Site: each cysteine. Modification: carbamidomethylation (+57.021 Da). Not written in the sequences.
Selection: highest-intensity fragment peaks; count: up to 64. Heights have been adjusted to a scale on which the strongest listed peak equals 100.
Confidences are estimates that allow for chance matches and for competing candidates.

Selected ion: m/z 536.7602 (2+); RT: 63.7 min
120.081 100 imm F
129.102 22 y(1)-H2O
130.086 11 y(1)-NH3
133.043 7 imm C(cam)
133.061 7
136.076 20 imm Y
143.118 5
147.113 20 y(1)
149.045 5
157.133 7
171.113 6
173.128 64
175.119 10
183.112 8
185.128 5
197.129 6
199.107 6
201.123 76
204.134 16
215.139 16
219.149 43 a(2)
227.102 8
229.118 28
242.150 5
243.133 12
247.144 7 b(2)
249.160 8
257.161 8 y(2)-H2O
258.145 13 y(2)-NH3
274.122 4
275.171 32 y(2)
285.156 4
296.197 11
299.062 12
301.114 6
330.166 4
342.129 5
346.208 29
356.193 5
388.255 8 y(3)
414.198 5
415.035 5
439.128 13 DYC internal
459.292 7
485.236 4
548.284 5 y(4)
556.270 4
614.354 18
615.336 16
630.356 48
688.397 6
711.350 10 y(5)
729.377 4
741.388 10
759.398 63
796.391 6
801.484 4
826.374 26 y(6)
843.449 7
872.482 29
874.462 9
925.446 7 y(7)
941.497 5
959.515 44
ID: FVDYCLQK [99%]
Modifications: only the fixed ones
Precursor error: -0.1 ppm
Matched intensity: 34%
Protein: Serine/threonine-protein kinase TAO3 (TAOK3, Q9H2K8)
Organism: Homo sapiens
Precursor neutral mass: 1071.506 Da
Order not fixed by the main ion series: none
Likely co-fragmented peptide: ISIEGNIAAGK, charge 2, m/z 536.80; its peaks: b(2) 201.12, y(2) 204.13, y(4) 346.21, y(5) 459.29, y(7) 630.36, y(8) 759.40, y(9) 872.48, y(10) 959.52

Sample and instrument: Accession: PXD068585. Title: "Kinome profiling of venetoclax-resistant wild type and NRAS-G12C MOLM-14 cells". Biological source: Homo sapiens. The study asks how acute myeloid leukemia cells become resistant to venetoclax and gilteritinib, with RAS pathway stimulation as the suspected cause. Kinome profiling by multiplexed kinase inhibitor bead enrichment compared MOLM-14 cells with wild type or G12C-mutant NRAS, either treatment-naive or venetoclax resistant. Recorded for this sample: strain: MOLM-14; material: cells; genotype: NRAS G12C; extract: multiplexed kinase inhibitor bead enrichment. The protease here was trypsin. Acquired on Q Exactive HF with HCD.